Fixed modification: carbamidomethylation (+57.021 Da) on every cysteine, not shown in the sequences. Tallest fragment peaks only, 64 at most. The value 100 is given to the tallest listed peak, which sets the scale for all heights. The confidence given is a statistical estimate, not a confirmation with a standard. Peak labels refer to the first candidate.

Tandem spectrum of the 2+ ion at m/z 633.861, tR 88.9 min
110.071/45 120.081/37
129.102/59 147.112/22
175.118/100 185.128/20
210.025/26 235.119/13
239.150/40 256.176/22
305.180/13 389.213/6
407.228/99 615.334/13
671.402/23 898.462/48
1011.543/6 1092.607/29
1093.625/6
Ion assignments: {"175.12": "y1 +R", "389.21": "y3 +VD", "898.46": "y8", "1011.54": "y9 +I", "256.18": "b2 +VR", "1092.61": "b10", "239.15": "b2-NH3"}
Peptide call: VRIPVSPEVDR
ID confidence: 0.90
Elemental formula: C55H95N17O17 | Explained intensity: 40% | Backbone bonds with an ion: 4 of 10 | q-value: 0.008 | Organism: Pseudomonas putida | Measured neutral mass: 1265.707 Da

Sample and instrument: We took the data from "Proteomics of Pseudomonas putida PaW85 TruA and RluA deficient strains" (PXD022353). Sampled organism(s): Pseudomonas putida KT2440. Experimental condition: strain: PaW85 (KT2440 isogenic); material: whole cells; genotype: wild type; medium: M9 glucose + casamino acids; time: mid-log phase. Enzymatic digestion was performed using trypsin. The instrument used was LTQ Orbitrap XL.